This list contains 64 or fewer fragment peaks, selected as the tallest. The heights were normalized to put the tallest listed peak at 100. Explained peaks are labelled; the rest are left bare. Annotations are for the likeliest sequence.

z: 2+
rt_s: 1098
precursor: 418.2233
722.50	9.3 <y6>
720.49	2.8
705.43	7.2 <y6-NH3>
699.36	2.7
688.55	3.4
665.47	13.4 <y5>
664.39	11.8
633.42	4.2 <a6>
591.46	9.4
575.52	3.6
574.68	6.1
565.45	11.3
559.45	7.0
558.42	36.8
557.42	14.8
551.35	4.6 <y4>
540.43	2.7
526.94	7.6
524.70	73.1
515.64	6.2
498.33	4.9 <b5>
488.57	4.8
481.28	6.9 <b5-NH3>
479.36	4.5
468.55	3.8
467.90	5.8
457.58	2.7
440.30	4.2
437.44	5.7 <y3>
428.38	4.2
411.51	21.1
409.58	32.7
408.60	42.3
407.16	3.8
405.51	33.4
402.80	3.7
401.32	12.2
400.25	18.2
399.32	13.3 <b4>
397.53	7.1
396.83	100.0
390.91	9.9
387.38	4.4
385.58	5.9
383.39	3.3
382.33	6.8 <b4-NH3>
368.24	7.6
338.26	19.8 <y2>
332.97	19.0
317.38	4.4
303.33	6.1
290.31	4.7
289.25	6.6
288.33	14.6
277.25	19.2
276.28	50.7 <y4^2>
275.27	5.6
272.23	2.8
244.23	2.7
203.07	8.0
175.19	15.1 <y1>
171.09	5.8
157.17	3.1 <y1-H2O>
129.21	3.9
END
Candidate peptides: {"LGNNVYR": "99%"}
Chemical formula: C36H58N12O11 | Explained intensity: 21% | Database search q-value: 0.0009 | Neutral mass: 834.432 Da | Order not fixed by the main ion series: none

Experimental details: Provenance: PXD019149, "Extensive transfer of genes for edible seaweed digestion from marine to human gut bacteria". Organism of origin: Bacteroides thetaiotaomicron. Sample details: strain: 3731. Protease: trypsin. Fragmentation by CID; spectra measured on LTQ Orbitrap Classic. Fragment tolerance: 0.5 m/z.